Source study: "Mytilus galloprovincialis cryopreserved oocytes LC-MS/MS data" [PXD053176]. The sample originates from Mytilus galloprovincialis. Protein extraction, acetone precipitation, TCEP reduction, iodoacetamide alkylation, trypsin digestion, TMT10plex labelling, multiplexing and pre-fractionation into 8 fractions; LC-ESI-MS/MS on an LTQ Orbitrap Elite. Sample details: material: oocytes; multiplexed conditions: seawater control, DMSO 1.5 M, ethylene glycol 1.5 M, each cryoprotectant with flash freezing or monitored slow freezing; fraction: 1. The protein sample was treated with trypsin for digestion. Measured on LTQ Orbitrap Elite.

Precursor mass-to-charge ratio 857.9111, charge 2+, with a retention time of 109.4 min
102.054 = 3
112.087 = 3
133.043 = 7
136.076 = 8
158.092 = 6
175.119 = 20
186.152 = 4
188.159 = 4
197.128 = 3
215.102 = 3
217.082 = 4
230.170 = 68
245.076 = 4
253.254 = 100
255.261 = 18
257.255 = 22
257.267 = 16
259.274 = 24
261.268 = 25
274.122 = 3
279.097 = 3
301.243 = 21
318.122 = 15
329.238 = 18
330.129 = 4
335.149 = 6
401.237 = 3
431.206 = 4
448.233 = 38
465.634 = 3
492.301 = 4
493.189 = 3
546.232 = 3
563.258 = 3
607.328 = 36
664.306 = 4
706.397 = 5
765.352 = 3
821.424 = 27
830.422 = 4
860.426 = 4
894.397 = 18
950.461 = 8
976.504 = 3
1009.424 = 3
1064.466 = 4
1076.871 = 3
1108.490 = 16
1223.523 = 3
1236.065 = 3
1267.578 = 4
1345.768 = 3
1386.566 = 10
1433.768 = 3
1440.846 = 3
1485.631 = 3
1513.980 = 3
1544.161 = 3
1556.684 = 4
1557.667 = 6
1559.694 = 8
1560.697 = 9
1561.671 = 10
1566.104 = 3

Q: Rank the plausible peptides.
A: (+229.16)-VYDVDETTDLC(+57.02)R, 0.99

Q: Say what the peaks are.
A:
  102.054 imm E
  112.087 imm R-NH3
  133.043 imm C(cam)
  136.076 imm Y
  158.092 y1-NH3+
  175.119 y1+
  215.102 int DV
  217.082 int TD
  230.170 whole tag
  245.076 int DE
  274.122 int LC(+57.02)
  279.097 int YD
  301.243 a1+
  318.122 y2-NH3+
  329.238 b1+
  330.129 int DVD
  335.149 y2+
  431.206 y3-NH3+
  448.233 y3+
  492.301 b2+
  493.189 int YDVD
  546.232 y4-NH3+
  563.258 y4+
  607.328 b3+
  664.306 y5+
  706.397 b4+
  765.352 y6+
  821.424 b5+
  894.397 y7+
  950.461 b6+
  1009.424 y8+
  1108.490 y9+
  1223.523 y10+
  1267.578 b9+

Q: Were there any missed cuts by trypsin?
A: Missed cleavages: none.

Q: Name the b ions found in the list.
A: b1, b2, b3, b4, b5, b6 and b9.